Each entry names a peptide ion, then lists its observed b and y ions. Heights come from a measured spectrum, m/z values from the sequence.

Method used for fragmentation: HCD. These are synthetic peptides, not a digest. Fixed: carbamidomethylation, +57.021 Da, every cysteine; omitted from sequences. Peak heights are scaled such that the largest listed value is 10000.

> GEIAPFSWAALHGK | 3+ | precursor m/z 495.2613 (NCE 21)
1113.584 / 246 = y10
1016.531 / 150 = y9
869.463 / 481 = y8
782.431 / 305 = y7
702.346 / 91 = b7
649.356 / 6455 = y12++
596.352 / 460 = y6
592.814 / 7402 = y11++
557.296 / 10000 = y10++
525.314 / 361 = y5
508.769 / 180 = y9++
454.277 / 122 = y4
435.235 / 103 = y8++
391.719 / 82 = y7++
371.193 / 569 = b4
341.193 / 165 = y3
300.155 / 1333 = b3
204.134 / 219 = y2
187.071 / 2983 = b2

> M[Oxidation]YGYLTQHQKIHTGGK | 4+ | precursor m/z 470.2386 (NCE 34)
1005.559 / 2070 = y9
868.500 / 2852 = y8
809.396 / 1462 = b13++
784.421 / 2089 = y14++
755.910 / 940 = y13++
740.441 / 3320 = y7
690.342 / 761 = b11++
674.378 / 8652 = y12++
617.836 / 10000 = y11++
567.312 / 3596 = y10++
523.283 / 942 = y14+++
504.276 / 2271 = y13+++
503.283 / 9976 = y9++
499.262 / 7554 = y5
449.921 / 3022 = y12+++
434.754 / 928 = y8++
412.227 / 3235 = y11+++
370.724 / 835 = y7++
368.127 / 1083 = b3
362.203 / 9746 = y4
335.858 / 1870 = y9+++
311.106 / 2069 = b2
261.156 / 5156 = y3
250.135 / 1913 = y5++
204.134 / 3208 = y2
167.092 / 1110 = y5+++
147.113 / 8735 = y1
131.081 / 865 = y3++

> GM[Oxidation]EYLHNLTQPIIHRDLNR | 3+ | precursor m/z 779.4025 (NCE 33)
1066.572 / 684 = y17++
1002.050 / 777 = y16++
920.519 / 3438 = y15++
863.977 / 10000 = y14++
795.447 / 9512 = y13++
738.426 / 2781 = y12++
681.884 / 1715 = y11++
567.331 / 1042 = y9++
517.273 / 769 = y4
497.170 / 652 = b4
402.246 / 3154 = y3
334.107 / 2991 = b3
205.064 / 2661 = b2
175.119 / 2482 = y1

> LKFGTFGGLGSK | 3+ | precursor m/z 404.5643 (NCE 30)
970.499 / 561 = y10
823.431 / 945 = y9
808.435 / 218 = b8
766.409 / 305 = y8
694.392 / 32 = b6
665.362 / 1575 = y7
549.801 / 984 = y11++
547.324 / 508 = b5
518.293 / 10000 = y6
461.272 / 2803 = y5
461.263 / 2803 = b9++
446.276 / 183 = b4
404.250 / 2242 = y4
389.255 / 154 = b3
333.184 / 579 = y7++
291.166 / 5796 = y3
274.166 / 135 = b5++
259.650 / 126 = y6++
242.186 / 589 = b2
234.145 / 1633 = y2
202.629 / 566 = y4++
147.113 / 1631 = y1

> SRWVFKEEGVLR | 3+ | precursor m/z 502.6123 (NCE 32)
977.541 / 457 = y8
933.494 / 160 = b7
830.473 / 1821 = y7
804.452 / 2406 = b6
702.378 / 10000 = y6
676.357 / 8628 = b5
666.359 / 290 = b11++
631.848 / 292 = y10++
609.817 / 117 = b10++
573.336 / 9473 = y5
560.283 / 269 = b9++
538.809 / 206 = y9++
531.772 / 1433 = b8++
529.288 / 7559 = b4
489.274 / 692 = y8++
467.251 / 4675 = b7++
444.293 / 8584 = y4
430.220 / 1709 = b3
415.740 / 1613 = y7++
402.729 / 176 = b6++
387.271 / 790 = y3
351.693 / 60 = y6++
338.682 / 50 = b5++
288.203 / 2262 = y2
265.148 / 41 = b4++
244.140 / 1305 = b2
222.650 / 57 = y4++
215.614 / 89 = b3++
175.119 / 2759 = y1

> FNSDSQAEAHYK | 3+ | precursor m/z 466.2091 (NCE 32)
1135.501 / 270 = y10
1048.469 / 1176 = y9
933.442 / 2368 = y8
846.410 / 1283 = y7
750.305 / 109 = b7
718.352 / 10000 = y6
679.268 / 298 = b6
647.315 / 5532 = y5
625.276 / 719 = y11++
568.254 / 2332 = y10++
551.210 / 911 = b5
524.738 / 616 = y9++
518.272 / 6099 = y4
467.225 / 1355 = y8++
464.178 / 1001 = b4
447.235 / 3875 = y3
423.709 / 345 = y7++
359.680 / 572 = y6++
349.151 / 533 = b3
324.161 / 215 = y5++
310.176 / 4629 = y2
262.119 / 3442 = b2
259.640 / 369 = y4++
224.121 / 145 = y3++
147.113 / 1879 = y1

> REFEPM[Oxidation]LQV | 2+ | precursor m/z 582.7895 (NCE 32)
1047.493 / 576 = b8
919.434 / 3359 = b7
806.350 / 9858 = b6
659.315 / 769 = b5
603.317 / 506 = y5
562.262 / 10000 = b4
524.250 / 219 = b8++
460.221 / 383 = b7++
433.219 / 974 = b3
403.679 / 3682 = b6++
359.229 / 239 = y3
330.161 / 3140 = b5++
286.151 / 245 = b2
281.635 / 559 = b4++
246.145 / 939 = y2
118.086 / 398 = y1

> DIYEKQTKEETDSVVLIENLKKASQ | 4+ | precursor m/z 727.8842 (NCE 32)
1264.606 / 209 = b10
1242.742 / 757 = y11
1143.673 / 2063 = y10
1135.563 / 312 = b9
1130.605 / 285 = y20++
1118.055 / 295 = b19++
1066.576 / 632 = y19++
1061.034 / 327 = b18++
1030.589 / 3708 = y9
1016.052 / 374 = y18++
1006.520 / 665 = b8
952.005 / 1868 = y17++
939.970 / 1733 = b16++
921.487 / 409 = b24+++
917.505 / 7046 = y8
894.140 / 7832 = y23+++
892.476 / 334 = b23+++
887.483 / 1963 = y16++
883.428 / 4512 = b15++
878.425 / 1851 = b7
839.785 / 2959 = y22+++
833.894 / 4436 = b14++
822.962 / 3093 = y15++
796.771 / 3613 = y21+++
788.462 / 5625 = y7
784.360 / 3081 = b13++
777.378 / 1626 = b6
772.438 / 3264 = y14++
754.073 / 805 = y20+++
740.844 / 2744 = b12++
714.925 / 2598 = y13++
683.330 / 807 = b11++
677.704 / 1132 = y18+++
674.420 / 2637 = y6
649.319 / 503 = b5
632.806 / 1470 = b10++
621.874 / 5171 = y11++
589.288 / 340 = b15+++
572.340 / 4187 = y10++
568.285 / 1945 = b9++
561.336 / 6714 = y5
523.242 / 294 = b13+++
521.224 / 1998 = b4
515.798 / 4536 = y9++
503.764 / 221 = b8++
494.232 / 353 = b12+++
459.256 / 3330 = y8++
433.241 / 6162 = y4
422.207 / 237 = b10+++
394.735 / 3467 = y7++
392.182 / 3708 = b3
337.713 / 850 = y6++
305.146 / 929 = y3
281.171 / 168 = y5++
234.108 / 4739 = y2
229.118 / 10000 = b2
147.076 / 7314 = y1

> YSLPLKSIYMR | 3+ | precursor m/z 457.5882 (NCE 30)
1007.571 / 1967 = y8
910.518 / 1731 = y7
797.434 / 4419 = y6
789.451 / 159 = b7
702.419 / 802 = b6
669.339 / 5415 = y5
604.347 / 2017 = y10++
582.307 / 880 = y4
560.831 / 2178 = y9++
504.289 / 10000 = y8++
469.223 / 1919 = y3
455.763 / 375 = y7++
399.221 / 1425 = y6++
306.159 / 495 = y2
251.103 / 1729 = b2
175.119 / 836 = y1

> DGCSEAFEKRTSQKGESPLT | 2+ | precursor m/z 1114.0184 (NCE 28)
1331.728 / 561 = y12
1056.505 / 8555 = y19++
1054.489 / 10000 = b19++
997.947 / 754 = b18++
949.421 / 5864 = b17++
905.905 / 4648 = b16++
896.309 / 571 = b8
841.384 / 498 = b15++
839.942 / 1451 = y15++
812.873 / 2351 = b14++
804.423 / 609 = y14++
731.393 / 754 = y7
603.298 / 577 = y6
417.234 / 1055 = y4
330.202 / 1907 = y3

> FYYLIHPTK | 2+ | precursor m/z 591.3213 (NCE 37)
1034.567 / 463 = y8
871.504 / 2744 = y7
708.440 / 1797 = y6
700.370 / 36 = b5
595.356 / 1362 = y5
587.286 / 165 = b4
517.787 / 28 = y8++
482.272 / 3083 = y4
474.202 / 1343 = b3
436.255 / 144 = y7++
354.724 / 73 = y6++
345.213 / 10000 = y3
311.139 / 5034 = b2
298.182 / 27 = y5++
248.160 / 1825 = y2
241.640 / 36 = y4++
147.113 / 1383 = y1